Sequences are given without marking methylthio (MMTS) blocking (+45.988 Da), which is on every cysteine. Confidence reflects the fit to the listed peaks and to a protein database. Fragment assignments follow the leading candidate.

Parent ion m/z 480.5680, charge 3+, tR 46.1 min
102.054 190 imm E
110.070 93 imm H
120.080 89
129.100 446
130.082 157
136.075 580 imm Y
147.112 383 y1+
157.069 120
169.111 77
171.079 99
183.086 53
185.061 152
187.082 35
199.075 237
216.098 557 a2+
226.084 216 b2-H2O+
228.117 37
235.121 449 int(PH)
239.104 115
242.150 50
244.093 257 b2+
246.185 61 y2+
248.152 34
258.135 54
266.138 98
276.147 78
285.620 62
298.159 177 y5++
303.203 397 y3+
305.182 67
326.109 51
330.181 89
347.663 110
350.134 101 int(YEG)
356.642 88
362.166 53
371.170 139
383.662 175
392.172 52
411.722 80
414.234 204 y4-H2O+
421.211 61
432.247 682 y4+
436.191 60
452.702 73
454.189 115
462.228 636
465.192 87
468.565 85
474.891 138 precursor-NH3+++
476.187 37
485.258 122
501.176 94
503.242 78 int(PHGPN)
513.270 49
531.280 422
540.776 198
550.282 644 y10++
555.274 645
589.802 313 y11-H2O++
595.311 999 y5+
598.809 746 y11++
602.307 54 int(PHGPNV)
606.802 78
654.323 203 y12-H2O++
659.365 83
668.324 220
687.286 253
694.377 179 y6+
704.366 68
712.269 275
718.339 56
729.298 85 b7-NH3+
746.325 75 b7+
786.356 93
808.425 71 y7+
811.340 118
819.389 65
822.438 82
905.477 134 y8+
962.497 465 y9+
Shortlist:
- NEPHGPNVYEGVK | very high, 99%
Modified residues: none
Theoretical neutral mass: 1438.6841 Da
Precursor error: -1.3 ppm
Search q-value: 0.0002
Neutral mass: 1438.682 Da
Specificity: one end was not made by the enzyme
Stretches of unproven order: N1-E2

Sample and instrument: In terms of species, the sample is from Heligmosomoides polygyrus bakeri. L4 larvae collected 6 days post infection, cultured in vitro by sex; excretory-secretory proteins trypsin digested; LC-MS/MS on LTQ Orbitrap Elite (HCD); Mascot search against NCBInr Nematoda. The sample was digested using trypsin. Recorded on LTQ Orbitrap Elite.